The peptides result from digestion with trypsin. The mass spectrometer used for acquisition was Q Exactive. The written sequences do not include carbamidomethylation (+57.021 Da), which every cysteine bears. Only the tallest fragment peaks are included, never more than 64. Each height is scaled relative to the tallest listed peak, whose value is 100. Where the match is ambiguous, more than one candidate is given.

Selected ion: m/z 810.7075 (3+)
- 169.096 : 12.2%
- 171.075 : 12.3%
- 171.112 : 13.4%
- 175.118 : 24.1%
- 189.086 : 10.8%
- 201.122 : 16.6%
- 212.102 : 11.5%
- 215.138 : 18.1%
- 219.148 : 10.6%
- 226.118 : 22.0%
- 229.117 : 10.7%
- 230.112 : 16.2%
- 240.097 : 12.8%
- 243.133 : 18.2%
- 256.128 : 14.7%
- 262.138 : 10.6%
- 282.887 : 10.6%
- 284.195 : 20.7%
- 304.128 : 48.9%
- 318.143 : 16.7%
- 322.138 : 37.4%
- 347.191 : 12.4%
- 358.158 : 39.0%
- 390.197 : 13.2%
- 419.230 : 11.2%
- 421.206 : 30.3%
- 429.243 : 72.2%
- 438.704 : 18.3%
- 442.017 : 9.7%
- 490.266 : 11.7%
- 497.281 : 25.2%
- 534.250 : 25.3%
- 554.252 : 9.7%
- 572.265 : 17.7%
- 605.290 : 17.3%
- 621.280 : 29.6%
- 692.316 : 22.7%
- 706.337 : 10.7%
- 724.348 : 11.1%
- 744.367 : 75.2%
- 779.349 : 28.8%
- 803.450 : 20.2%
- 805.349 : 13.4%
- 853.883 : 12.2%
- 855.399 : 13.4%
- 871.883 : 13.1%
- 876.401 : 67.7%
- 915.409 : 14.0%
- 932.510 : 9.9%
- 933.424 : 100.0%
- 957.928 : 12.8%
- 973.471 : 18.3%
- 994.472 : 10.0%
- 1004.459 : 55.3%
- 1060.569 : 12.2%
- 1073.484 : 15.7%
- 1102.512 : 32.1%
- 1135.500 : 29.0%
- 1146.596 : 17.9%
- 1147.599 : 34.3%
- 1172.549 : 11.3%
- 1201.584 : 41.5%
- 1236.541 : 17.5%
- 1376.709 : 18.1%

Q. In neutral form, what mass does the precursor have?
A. The expression (m/z − 1.00728) × 3 evaluates to 2429.101 Da.

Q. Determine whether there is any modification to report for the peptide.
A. Negative.

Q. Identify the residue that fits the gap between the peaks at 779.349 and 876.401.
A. The two peaks differ by 97.052; this matches proline (P), residue mass 97.053.

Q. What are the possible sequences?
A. TSFTSVTPASSTQMAGPSASGSGADK (high)

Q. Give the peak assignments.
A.
262.138,y2
390.197,y4
534.250,y6
621.280,y7
692.316,y8
779.349,y9
876.401,y10
438.704,y10(2+)
933.424,y11
1004.459,y12
1135.500,y13
805.349,y18(2+)
853.883,y19(2+)
189.086,b2
724.348,b7
230.112,y5-18(2+)
915.409,y11-18
171.075,b2-18
318.143,b3-18
605.290,b6-18
706.337,b7-18
226.118,internal AGP
256.128,internal PAS
572.265,internal PASSTQ

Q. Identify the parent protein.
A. mRNA m(6)A methyltransferase (METTL3, A0A671UJ45), residues 189 to 214.

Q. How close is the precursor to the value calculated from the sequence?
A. Against the calculated m/z of 810.7078, the error is -0.4 ppm.

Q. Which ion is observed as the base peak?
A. The peak at m/z 933.424 belongs to y11, i.e. the last 11 residues (GPSASGSGADK), charge 1+.

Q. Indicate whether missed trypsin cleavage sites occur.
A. The peptide contains none.